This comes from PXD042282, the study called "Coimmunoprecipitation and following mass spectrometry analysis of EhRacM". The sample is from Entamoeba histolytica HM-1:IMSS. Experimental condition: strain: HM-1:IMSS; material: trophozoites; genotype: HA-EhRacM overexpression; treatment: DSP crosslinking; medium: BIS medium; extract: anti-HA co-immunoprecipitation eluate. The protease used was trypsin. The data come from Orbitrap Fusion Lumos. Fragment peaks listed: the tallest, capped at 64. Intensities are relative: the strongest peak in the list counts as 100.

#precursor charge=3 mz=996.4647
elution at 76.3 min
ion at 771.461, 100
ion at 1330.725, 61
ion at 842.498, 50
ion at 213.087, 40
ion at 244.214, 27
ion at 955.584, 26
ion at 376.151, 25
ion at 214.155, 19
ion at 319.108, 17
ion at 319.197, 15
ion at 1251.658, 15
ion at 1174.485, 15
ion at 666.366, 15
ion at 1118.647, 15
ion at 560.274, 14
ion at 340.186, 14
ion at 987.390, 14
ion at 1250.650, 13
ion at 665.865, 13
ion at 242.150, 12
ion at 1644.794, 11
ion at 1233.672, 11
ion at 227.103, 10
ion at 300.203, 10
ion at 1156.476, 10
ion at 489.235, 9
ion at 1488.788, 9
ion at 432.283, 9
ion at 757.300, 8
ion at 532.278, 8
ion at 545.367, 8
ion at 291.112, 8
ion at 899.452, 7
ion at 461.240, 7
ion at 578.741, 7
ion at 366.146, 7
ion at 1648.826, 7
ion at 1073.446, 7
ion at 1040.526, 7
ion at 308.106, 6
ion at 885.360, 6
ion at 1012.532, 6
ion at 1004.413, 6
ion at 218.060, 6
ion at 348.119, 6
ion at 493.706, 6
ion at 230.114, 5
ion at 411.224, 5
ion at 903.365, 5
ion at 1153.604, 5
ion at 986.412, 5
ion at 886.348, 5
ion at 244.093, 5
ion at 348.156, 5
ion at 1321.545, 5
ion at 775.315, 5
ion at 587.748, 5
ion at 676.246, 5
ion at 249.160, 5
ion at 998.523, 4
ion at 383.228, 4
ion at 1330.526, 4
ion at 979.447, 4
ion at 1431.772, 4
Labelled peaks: y3 = 319.20, y4 = 432.28, y5 = 545.37, y7 = 771.46, y8 = 842.50, y9 = 955.58, y10 = 1118.65, y11 = 1233.67, y12 = 1330.73, y12(2+) = 665.87, y13 = 1431.77, y14 = 1488.79, y15 = 1648.83, b2 = 242.15, b7 = 775.32, b8 = 903.37, b9 = 1004.41, b7-18 = 757.30, b8-18 = 885.36, b8-17 = 886.35, b9-18 = 986.41, b9-17 = 987.39, b10-18 = 1073.45, b11-18 = 1174.49, b12-18 = 1321.55, a2 = 214.16, int(PD) = 213.09, int(C[Carbamidomethyl]G) = 218.06, int(PE) = 227.10, int(QT) = 230.11, int(DQ) = 244.09, int(FC[Carbamidomethyl]) = 308.11, int(C[Carbamidomethyl]GT) = 319.11, int(PEI) = 340.19, int(PDY) = 376.15, int(LAPE) = 411.22, int(PDYL) = 489.24, int(PDYLA) = 560.27, y12(2+) isotope = 666.37
Putative peptide: QLSSEDDQTSTFC[Carbamidomethyl]GTPDYLAPEILTAK
Match probability: 0.99
Chemical formula: C128H199N31O49S; Calculated mass: 2986.3754 Da; Intensity explained: 76%; Backbone bonds with an ion: 16 of 26; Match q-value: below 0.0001; Source protein: non-specific serine/threonine protein kinase (EHI_004790, A0A8U0WQ28); Residues: 169-195; Measured neutral mass: 2986.372 Da; Order not shown by the fragments: Q1-L2, S3-D7, S10-F12, P21-E22, T25-K27